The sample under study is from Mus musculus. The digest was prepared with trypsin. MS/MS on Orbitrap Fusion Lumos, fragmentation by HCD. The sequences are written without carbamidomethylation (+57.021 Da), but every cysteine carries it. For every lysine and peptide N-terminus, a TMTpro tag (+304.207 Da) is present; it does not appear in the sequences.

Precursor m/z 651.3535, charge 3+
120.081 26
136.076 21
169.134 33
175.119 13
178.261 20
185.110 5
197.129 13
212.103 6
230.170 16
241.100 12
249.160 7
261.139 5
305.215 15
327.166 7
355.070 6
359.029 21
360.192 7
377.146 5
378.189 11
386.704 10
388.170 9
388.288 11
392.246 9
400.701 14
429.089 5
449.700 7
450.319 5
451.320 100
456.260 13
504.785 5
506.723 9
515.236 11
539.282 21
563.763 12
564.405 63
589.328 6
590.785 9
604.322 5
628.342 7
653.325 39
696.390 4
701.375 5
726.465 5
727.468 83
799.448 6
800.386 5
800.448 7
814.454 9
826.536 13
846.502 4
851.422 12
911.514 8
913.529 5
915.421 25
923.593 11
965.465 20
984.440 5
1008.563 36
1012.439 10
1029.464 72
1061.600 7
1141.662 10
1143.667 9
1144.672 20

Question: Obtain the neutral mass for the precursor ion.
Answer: Applying (m/z − 1.00728) × 3 yields 1951.039 Da.

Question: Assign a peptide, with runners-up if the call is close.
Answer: SM(ox)NFDNPVYLK, firm

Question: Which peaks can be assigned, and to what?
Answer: 120.081 [imm F]; 136.076 [imm Y]; 169.134 [int PV-CO]; 197.129 [int PV]; 212.103 [int NP]; 305.215 [intact tag]; 360.192 [int PVY]; 377.146 [int NFD]; 392.246 [b(1)]; 451.320 [y(1)]; 539.282 [b(2)]; 564.405 [y(2)]; 589.328 [b(3)-CH4SO]; 653.325 [b(3)]; 727.468 [y(3)]; 826.536 [y(4)]; 851.422 [b(5)-CH4SO]; 915.421 [b(5)]; 923.593 [y(5)]; 965.465 [b(6)-CH4SO]; 1012.439 [b(6)-NH3]; 1029.464 [b(6)]

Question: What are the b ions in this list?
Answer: b1, b2, b3, b5 and b6.